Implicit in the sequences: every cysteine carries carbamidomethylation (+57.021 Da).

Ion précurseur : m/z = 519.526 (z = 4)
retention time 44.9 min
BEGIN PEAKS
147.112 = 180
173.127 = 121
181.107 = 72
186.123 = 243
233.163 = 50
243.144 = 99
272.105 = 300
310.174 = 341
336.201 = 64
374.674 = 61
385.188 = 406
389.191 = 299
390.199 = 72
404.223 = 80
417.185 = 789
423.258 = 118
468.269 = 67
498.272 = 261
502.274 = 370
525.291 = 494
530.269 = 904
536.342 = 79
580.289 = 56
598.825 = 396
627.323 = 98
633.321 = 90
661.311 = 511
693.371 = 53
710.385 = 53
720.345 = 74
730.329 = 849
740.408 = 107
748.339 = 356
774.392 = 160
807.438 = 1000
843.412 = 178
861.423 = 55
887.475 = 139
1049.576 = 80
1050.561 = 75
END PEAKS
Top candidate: not identified
Measured neutral mass: 2074.075 Da

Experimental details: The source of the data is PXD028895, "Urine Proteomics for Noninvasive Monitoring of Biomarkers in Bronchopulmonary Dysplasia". The material is from Homo sapiens. Recorded for this sample: material: urine; time: within 72 hours of birth; extract: MStern Blotting tryptic digest. Digestion: trypsin. Acquisition details: instrument Q Exactive, fragmentation HCD.